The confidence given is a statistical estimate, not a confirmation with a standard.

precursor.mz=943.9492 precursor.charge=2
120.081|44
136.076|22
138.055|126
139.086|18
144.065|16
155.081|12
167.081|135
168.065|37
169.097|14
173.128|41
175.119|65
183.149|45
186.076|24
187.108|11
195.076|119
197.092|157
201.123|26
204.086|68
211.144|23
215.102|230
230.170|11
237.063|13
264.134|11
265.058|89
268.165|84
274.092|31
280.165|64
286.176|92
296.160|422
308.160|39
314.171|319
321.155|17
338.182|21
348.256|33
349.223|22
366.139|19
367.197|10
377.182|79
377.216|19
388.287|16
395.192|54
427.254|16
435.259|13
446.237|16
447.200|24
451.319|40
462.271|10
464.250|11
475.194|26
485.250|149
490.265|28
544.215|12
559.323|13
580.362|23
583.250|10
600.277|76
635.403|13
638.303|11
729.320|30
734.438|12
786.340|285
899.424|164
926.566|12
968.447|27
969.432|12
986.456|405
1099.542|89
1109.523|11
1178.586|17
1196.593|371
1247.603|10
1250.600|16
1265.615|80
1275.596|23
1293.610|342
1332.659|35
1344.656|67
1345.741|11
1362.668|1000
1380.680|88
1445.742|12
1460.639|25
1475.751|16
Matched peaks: {"120.08": "F immonium", "136.08": "Y immonium", "173.13": "internal TV-CO", "175.12": "y1", "183.15": "internal IP-CO", "187.11": "a2", "197.09": "b2-H2O", "201.12": "internal TV", "211.14": "internal IP", "215.10": "b2", "237.06": "internal PS(ph)-CO", "265.06": "internal PS(ph)", "286.18": "a3", "296.16": "b3-H2O", "314.17": "b3", "321.16": "y2-NH3", "338.18": "y2", "427.25": "b4", "475.19": "internal IPS(ph)P", "485.25": "y3", "583.25": "y4-NH3", "600.28": "y4", "729.32": "y5", "786.34": "y6", "899.42": "y7", "968.45": "y8-H2O", "969.43": "y8-NH3", "986.46": "y8", "1099.54": "y9", "1178.59": "y10-H2O", "1196.59": "y10", "1265.62": "y11-H3PO4", "1362.67": "y12-H3PO4", "1460.64": "y12", "1475.75": "y13-H3PO4"}
Candidates, best first:
1. (ac)-ATVIPS(ph)PLSLGEDFYR - confident
Elemental formula: C83H128N19O29P; Precursor error: -1.3 ppm; Explained intensity: 70%; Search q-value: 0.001; Species: Rattus norvegicus; Order taken from the database: A1-T2, P5-S6

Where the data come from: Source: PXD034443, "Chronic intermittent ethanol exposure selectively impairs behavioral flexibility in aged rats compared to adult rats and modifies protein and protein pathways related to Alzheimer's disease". Biological source: Rattus norvegicus. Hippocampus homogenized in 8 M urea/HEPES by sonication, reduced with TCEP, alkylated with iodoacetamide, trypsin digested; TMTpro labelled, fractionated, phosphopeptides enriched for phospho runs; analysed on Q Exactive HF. Sample details: material: hippocampus; time: aged (70 weeks old at start); extract: phosphopeptide enrichment; tmt mix: ethanol gavage and water gavage rats; fraction: 11. Proteins were subjected to digestion with trypsin. MS instrument: Q Exactive HF.